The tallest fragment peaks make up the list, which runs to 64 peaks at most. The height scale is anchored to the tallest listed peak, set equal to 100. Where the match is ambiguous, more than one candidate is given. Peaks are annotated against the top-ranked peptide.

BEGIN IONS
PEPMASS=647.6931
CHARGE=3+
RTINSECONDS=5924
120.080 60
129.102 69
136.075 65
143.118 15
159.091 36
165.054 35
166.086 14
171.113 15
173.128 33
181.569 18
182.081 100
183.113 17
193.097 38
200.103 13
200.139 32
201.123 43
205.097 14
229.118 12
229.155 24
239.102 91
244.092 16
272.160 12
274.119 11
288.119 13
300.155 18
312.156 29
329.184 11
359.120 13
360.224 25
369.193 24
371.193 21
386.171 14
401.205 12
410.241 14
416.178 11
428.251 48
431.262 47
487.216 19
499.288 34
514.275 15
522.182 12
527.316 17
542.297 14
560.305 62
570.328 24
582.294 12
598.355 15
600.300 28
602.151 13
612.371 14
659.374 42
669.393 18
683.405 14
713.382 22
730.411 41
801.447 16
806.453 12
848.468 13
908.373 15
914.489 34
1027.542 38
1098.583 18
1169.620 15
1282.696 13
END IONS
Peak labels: 360.224 = y3 | 431.262 = y4 | 560.305 = y5 | 659.374 = y6 | 730.411 = y7 | 801.447 = y8 | 806.453 = y16^2 | 914.489 = y18^2 | 201.123 = b2 | 401.205 = b4 | 600.300 = b6 | 713.382 = b7 | 1027.542 = b10 | 514.275 = b10^2 | 1282.696 = b13 | 542.297 = y5-H2O | 183.113 = b2-H2O | 312.156 = b3-H2O | 582.294 = b6-H2O | 173.128 = a2 | 288.119 = internal SEA | 300.155 = internal ADL | 329.184 = internal EAK | 371.193 = internal ADLA | 416.178 = internal SEAQ | 428.251 = internal IKAD
Plausible peptides:
  ISEAQAIKADLAAVEAKVN, firm, 99%
Precursor error: -0.2 ppm
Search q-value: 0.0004
Protein: Cytoplasmic dynein 1 heavy chain 1 (DYNC1H1, Q14204)
Residues: 3455-3473
Taxon: Homo sapiens
Measured neutral mass: 1940.057 Da
Specificity: one end was not made by the enzyme
Stretches of unproven order: Q5-A6, K8-D10, K17-N19

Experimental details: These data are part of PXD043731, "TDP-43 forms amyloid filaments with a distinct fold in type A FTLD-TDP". The sample was obtained from Homo sapiens. For digestion, chymotrypsin was used. Instrument = Orbitrap Eclipse; fragmentation = HCD.